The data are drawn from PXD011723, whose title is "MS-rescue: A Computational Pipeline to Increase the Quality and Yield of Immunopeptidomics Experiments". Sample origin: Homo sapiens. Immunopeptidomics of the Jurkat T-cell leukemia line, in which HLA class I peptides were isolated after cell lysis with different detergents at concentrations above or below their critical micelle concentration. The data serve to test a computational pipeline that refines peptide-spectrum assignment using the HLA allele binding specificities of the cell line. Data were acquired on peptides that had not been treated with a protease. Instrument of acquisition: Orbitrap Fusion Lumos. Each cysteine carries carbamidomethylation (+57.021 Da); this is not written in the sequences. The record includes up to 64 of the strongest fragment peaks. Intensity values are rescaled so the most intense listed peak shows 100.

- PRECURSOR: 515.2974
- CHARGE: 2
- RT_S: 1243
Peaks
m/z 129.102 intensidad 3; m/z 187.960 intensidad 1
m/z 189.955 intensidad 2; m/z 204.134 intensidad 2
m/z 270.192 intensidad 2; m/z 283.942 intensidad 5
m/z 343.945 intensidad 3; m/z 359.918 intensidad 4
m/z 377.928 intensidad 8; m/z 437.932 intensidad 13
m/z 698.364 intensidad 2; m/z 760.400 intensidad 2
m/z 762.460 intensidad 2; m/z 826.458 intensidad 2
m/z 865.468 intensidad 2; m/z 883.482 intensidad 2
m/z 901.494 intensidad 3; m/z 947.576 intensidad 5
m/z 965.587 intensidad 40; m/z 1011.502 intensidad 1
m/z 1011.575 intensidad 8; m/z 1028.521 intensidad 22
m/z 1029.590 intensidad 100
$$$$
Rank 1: RLPPSM[Oxidation]KGK (0.90)
Mods: oxidation on M6
Theoretical neutral mass: 1028.5801 Da
Bonds covered: 4 of 8
Source protein: RNA polymerase-associated protein CTR9 homolog (CTR9, Q6PD62)
Neutral mass: 1028.580 Da
Residues whose order the peaks leave open: R1-L2, P3-M6
Identified fragments:
  1029.59 parent
  129.10 y1-18
  826.46 b7
  204.13 y2
  762.46 b7-64
  883.48 b8
  698.36 b6
  760.40 y7
  865.47 b8-18
  270.19 b2